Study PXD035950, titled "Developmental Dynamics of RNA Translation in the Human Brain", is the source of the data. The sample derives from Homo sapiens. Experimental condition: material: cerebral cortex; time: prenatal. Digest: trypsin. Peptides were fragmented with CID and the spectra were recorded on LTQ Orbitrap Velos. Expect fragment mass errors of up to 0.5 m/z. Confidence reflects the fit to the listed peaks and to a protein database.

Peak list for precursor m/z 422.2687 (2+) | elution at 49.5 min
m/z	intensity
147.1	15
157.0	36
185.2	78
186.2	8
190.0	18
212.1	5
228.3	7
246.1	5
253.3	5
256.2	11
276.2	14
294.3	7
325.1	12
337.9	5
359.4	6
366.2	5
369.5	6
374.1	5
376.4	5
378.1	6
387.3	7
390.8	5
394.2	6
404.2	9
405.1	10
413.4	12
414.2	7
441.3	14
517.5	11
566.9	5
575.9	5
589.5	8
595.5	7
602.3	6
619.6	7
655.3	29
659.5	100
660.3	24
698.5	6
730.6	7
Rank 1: LAAALSGIK (0.90) / LGGVIKEK (0.05)
More than one peptide fits the precursor and some of the fragments.
PTMs: none; Theoretical neutral mass: 842.5226 Da; Mass error: +0.3 ppm; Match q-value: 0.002; Source protein: Endogenous retrovirus group K member 13-1 Env polyprotein (ERVK13-1, Q9NX77); Position in protein: 165-173; Taxon: Homo sapiens; Measured neutral mass: 842.523 Da
Annotated peaks for the first candidate: 147.1 [y1], 157.0 [a2], 185.2 [b2], 228.3 [a3], 256.2 [b3], 387.3 [y4-NH3], 404.2 [y4], 413.4 [parent-H2O^2+], 517.5 [y5], 659.5 [y7], 660.3 [y7 M+1], 730.6 [y8]